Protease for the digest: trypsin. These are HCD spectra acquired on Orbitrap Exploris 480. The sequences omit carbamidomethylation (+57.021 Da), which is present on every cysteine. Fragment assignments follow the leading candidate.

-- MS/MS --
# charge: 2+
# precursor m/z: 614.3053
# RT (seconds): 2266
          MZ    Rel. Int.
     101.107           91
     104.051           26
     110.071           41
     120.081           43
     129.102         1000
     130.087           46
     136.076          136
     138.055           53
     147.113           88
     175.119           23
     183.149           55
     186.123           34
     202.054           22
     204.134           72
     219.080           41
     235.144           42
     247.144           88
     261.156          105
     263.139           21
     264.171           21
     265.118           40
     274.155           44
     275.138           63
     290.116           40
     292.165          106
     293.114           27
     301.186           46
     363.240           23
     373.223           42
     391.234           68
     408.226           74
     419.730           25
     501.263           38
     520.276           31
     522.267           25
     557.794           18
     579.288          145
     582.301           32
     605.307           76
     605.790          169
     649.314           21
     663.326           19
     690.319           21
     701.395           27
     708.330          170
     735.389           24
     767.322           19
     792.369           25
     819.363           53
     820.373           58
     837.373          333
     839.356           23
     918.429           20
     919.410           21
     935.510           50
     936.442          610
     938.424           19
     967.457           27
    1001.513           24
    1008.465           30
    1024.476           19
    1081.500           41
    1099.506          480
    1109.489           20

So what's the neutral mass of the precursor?
Neutral mass = 2 × (m/z − 1.00728) = 1226.596 Da.

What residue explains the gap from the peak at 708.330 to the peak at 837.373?
The residue mass of glutamate (E) is 129.043, which matches the gap of 129.043.

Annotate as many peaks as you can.
147.113 y1 +K, 204.134 y2 +G, 261.156 y3 +G, 408.226 y4 +F, 522.267 y5 +N, 579.288 y6 +G, 708.330 y7 +E, 837.373 y8 +E, 936.442 y9 +V, 1099.506 y10 +Y, 292.165 b2 +KY, 391.234 b3 +V, 520.276 b4 +E, 649.314 b5 +E, 967.457 b8 +GNF, 1024.476 b9 +G, 1081.500 b10 +G, 129.102 y1-H2O, 130.087 y1-NH3, 186.123 y2-H2O, 690.319 y7-H2O, 819.363 y8-H2O, 918.429 y9-H2O, 919.410 y9-NH3, 274.155 b2-H2O, 275.138 b2-NH3, 373.223 b3-H2O, 101.107 a1, 264.171 a2, 363.240 a3, 605.790 prec-NH3²⁺, 235.144 int YV-CO, 263.139 int YV, 120.081 imm(F), 136.076 imm(Y)

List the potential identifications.
1. KYVEEGNFGGK 0.99

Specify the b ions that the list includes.
b2, b3, b4, b5, b8, b9 and b10.